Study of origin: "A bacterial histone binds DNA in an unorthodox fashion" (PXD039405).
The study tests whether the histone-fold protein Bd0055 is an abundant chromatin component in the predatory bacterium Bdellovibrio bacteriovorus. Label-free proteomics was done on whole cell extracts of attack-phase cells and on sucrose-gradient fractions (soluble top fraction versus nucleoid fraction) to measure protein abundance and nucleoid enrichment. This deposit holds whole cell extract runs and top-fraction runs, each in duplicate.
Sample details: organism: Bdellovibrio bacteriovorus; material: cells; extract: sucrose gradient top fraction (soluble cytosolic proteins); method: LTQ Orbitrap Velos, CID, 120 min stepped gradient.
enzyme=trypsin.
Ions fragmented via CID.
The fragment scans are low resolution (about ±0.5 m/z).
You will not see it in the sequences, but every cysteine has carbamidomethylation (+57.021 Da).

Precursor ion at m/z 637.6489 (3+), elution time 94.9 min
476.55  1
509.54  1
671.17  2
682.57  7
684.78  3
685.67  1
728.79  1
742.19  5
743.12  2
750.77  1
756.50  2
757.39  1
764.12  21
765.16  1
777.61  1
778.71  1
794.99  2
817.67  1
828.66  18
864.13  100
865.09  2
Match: AIAEYESEVARSESELK 90%
Calculated monoisotopic mass: 1909.9269 Da | Error: -1.1 ppm | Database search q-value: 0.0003 | From protein: Uncharacterized protein (Bd2697, Q6MJS2) | Taxon: Bdellovibrio bacteriovorus
Labelled peaks: y12^2+ 682.57; y13^2+ 764.12; y14^2+ 828.66; y15^2+ 864.13